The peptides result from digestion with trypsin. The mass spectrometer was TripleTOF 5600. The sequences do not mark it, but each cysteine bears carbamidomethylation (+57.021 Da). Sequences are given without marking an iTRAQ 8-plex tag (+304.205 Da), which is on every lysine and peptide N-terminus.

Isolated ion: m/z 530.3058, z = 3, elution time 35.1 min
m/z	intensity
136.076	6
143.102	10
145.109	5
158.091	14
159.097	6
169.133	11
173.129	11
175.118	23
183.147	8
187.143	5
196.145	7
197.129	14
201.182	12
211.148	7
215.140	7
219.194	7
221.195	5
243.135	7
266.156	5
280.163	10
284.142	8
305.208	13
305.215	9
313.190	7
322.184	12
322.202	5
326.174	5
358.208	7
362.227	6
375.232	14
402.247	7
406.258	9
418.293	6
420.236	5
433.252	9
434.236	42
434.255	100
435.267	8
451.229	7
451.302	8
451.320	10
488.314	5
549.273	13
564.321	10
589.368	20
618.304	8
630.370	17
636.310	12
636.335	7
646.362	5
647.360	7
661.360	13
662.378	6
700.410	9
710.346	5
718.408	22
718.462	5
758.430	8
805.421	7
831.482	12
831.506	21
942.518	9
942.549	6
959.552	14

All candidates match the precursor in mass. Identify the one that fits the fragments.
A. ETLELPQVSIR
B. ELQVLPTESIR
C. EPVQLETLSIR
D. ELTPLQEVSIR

C (EPVQLETLSIR).

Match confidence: firm
Annotated peaks: [(434.255, "b1"), (175.118, "y1"), (718.408, "y6"), (589.368, "y5"), (630.370, "b3"), (158.091, "y1-NH3"), (959.552, "y8"), (375.232, "y3"), (305.208, "tag ion"), (831.482, "y7"), (406.258, "a1"), (700.410, "y6-H2O"), (942.518, "y8-NH3"), (758.430, "b4"), (358.208, "y3-NH3"), (488.314, "y4")]